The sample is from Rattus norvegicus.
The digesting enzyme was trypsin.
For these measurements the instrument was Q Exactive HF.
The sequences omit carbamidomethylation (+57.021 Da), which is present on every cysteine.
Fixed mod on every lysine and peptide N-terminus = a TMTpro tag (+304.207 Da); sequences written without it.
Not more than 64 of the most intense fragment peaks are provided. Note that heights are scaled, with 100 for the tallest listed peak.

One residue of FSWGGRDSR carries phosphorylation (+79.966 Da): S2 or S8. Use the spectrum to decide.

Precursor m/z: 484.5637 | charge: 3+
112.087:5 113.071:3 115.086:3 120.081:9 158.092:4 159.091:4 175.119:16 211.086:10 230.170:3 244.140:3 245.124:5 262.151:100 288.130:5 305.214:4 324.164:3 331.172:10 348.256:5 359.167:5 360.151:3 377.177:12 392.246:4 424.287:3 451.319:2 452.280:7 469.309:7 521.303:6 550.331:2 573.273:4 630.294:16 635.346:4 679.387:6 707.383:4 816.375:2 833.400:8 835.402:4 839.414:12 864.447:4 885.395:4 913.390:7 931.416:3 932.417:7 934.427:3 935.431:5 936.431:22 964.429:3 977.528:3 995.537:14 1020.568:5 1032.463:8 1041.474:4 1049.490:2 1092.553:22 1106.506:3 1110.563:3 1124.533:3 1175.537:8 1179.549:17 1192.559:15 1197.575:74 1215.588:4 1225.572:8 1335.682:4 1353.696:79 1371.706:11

The modification lies on S2, hence FS[Phospho]WGGRDSR. Take y2 at 262.151, y3 at 377.177 and y7 at 833.400: this evidence fits S2 and not S8.

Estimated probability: 0.99
Fragment ions:
y1: 175.119
y2: 262.151
y3: 377.177
y6²⁺: 324.164
y7: 833.400
b1: 452.280
y1-NH3: 158.092
y2-H2O: 244.140
y2-NH3: 245.124
y3-H2O: 359.167
y3-NH3: 360.151
y5-NH3: 573.273
y6-NH3: 630.294
y7-NH3: 816.375
b2-H3PO4: 521.303
b3-H3PO4: 707.383
b6-H3PO4: 977.528
b7-H3PO4: 1092.553
a1: 424.287
imm R-NH3: 112.087
imm F: 120.081
imm W: 159.091
cleaved tag: 305.214